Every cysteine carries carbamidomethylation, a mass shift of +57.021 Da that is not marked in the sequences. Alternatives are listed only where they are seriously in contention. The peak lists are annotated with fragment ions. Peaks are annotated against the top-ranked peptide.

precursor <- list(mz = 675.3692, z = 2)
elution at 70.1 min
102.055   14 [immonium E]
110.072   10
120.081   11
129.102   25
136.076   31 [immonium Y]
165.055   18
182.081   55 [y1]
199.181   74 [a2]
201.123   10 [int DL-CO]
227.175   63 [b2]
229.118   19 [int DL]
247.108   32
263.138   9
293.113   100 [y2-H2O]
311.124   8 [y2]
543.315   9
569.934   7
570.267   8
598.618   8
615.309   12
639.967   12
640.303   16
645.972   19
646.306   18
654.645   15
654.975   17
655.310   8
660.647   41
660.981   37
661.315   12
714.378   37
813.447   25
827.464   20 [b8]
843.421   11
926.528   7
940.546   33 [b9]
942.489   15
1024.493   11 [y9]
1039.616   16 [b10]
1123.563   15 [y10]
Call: ILVGNKSDLVEY
ID confidence: 0.99
Mods: none | Calculated monoisotopic mass: 1348.7238 Da | Mass error: +0.0 ppm | Share of listed intensity explained: 52% | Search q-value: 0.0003 | From protein: Mitochondrial Rho GTPase 1 (RHOT1, Q8IXI2) | Position in protein: 114-125 | Precursor neutral mass: 1348.724 Da | Order not shown by the fragments: G4-D8

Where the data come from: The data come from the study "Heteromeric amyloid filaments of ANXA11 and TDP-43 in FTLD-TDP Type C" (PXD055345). The material is from Homo sapiens. The sample: material: prefrontal cortex, sarkosyl-insoluble filament extract; clinical group: FTLD-TDP type C; extract: sarkosyl-insoluble, chymotrypsin digest; fraction: 3. The digest was prepared with chymotrypsin. Peptides were fragmented with HCD and the spectra were recorded on Q Exactive Plus.